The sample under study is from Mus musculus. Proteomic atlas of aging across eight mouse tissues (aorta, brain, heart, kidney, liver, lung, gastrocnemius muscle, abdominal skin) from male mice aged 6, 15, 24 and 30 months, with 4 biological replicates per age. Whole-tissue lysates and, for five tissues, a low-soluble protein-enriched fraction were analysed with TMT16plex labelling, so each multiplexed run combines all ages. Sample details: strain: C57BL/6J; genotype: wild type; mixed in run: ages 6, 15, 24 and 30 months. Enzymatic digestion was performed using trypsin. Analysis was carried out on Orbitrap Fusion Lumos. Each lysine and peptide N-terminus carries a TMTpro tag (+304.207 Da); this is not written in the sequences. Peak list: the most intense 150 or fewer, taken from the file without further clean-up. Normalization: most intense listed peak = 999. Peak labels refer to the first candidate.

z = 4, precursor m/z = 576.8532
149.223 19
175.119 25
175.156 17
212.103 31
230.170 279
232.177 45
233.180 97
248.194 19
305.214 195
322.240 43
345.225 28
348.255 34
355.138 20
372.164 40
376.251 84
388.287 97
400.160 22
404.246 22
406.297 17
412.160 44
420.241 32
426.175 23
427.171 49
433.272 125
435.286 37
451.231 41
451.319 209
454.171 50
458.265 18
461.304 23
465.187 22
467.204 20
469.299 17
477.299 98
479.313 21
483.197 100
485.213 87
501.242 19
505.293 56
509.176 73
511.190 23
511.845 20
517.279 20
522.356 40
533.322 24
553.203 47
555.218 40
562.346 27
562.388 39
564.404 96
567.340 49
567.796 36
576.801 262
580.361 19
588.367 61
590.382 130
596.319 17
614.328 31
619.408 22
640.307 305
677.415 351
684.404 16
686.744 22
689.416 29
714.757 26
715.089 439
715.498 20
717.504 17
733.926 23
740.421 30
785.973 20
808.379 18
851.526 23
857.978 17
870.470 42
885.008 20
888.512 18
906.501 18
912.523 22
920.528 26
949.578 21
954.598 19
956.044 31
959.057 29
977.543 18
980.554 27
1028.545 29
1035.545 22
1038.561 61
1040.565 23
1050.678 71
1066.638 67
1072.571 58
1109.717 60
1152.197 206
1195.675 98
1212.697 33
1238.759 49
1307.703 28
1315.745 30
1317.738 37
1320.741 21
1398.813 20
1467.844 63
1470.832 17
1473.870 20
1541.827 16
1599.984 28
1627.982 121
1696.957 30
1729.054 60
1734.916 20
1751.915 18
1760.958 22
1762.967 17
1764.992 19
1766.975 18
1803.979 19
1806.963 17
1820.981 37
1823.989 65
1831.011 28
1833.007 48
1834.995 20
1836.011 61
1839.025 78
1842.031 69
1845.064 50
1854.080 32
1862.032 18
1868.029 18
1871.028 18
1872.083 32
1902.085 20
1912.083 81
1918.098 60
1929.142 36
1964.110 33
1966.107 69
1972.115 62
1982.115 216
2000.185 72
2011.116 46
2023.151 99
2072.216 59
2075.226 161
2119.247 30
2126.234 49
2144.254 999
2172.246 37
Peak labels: 305.214 cleaved tag | 348.255 a1 | 376.251 b1 | 451.319 y1 | 469.299 b3^2 | 477.299 a2 | 505.293 b2 | 562.346 y2-H2O | 580.361 y2 | 677.415 y3 | 684.404 y6^2 | 1066.638 b4 | 1109.717 y4 | 1195.675 b5 | 1238.759 y5 | 1599.984 a6 | 1627.982 b6 | 1854.080 b8 | 1929.142 y8
First choice: AEKEEKPEK
Confidence: almost certain, 99%
Close rivals: n/a
Chemical formula: C78[13C]28H178N16[15N]8O30 | Calculated mass: 2303.3843 Da | Precursor mass error: -0.3 ppm | Intensity explained: 18% | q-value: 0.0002 | Neutral mass: 2303.384 Da